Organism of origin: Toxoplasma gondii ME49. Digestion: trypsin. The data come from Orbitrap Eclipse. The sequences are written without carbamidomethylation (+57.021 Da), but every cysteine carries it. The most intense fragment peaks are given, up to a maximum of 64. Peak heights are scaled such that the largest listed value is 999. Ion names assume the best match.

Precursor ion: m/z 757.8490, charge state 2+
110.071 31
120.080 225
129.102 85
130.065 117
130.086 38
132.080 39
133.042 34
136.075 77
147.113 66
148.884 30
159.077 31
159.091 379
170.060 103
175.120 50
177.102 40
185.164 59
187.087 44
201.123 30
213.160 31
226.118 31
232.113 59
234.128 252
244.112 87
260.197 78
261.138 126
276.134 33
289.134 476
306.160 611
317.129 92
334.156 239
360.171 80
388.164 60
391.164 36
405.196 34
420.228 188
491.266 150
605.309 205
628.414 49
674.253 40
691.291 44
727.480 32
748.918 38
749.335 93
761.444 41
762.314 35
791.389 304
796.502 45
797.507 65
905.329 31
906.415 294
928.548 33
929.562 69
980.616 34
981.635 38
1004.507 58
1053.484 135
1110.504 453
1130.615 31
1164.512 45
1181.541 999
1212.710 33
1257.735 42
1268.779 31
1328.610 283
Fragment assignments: 147.113 = y1, 260.197 = y2, 420.228 = y3, 491.266 = y4, 605.309 = y5, 791.389 = y6, 906.415 = y7, 1053.484 = y8, 1110.504 = y9, 1181.541 = y10, 1328.610 = y11, 334.156 = b2, 405.196 = b3, 129.102 = y1-H2O, 130.086 = y1-NH3, 1164.512 = y10-NH3, 306.160 = a2, 749.335 = precursor-NH3++, 276.134 = int. FAG, 391.164 = int. AGFD, 120.080 = immonium F, 133.042 = immonium C(cam), 159.091 = immonium W
First choice: WFAGFDWNACLK (secure, 99%)
Modified residues: only the fixed ones
Mass error: +1.4 ppm
Backbone bonds with an ion: 11 of 11
From protein: AGC kinase (TGME49_226030, A0A125YVN4)
Protein positions: 289-300
Stretches of unproven order: none